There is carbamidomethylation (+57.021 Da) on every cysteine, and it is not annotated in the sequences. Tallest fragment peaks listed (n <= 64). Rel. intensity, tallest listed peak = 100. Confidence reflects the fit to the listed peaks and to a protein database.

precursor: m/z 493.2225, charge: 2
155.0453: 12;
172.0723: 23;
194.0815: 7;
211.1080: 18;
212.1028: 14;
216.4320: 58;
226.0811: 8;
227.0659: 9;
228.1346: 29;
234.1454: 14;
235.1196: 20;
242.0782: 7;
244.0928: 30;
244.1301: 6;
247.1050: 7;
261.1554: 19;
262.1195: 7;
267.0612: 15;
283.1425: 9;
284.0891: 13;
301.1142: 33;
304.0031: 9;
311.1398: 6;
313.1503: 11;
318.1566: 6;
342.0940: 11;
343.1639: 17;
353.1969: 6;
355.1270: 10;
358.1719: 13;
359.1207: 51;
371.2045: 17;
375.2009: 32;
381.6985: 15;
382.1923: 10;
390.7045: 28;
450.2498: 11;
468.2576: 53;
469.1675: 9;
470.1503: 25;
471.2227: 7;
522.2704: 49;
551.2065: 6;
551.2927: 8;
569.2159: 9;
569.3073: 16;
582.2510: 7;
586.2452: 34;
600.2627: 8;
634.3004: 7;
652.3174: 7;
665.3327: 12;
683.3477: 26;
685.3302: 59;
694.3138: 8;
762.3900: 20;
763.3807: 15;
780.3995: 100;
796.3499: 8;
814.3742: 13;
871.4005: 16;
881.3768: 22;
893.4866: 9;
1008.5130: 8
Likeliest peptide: NGEYFNNK
Probability: 99%
Modifications: none | Calculated mass: 984.4301 Da | Error: +0.3 ppm | Explained intensity: 27% | From protein: Synaptic vesicle glycoprotein 2A (sv2a, E7F6Z2) | Organism: Danio rerio | Measured neutral mass: 984.430 Da | Stretches of unproven order: N7-K8
Explained peaks:
- 685.3302: y5
- 522.2704: y4
- 301.1142: b3
- 375.2009: y3
- 172.0723: b2
- 261.1554: y2
- 343.1639: y5++
- 871.4005: y7
- 358.1719: y3-NH3
- 814.3742: y6
- 284.0891: b3-NH3
- 155.0453: b2-NH3
- 796.3499: y6-H2O
- 244.1301: y2-NH3

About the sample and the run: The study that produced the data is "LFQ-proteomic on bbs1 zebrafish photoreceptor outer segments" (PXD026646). The specimen is from Danio rerio. Conditions of this sample: material: photoreceptor outer segments (retina); genotype: bbs1 knockout; time: adult, 5 months; extract: sucrose gradient enriched outer segments. The enzyme used for digestion was trypsin. Measured on Q Exactive HF (HCD).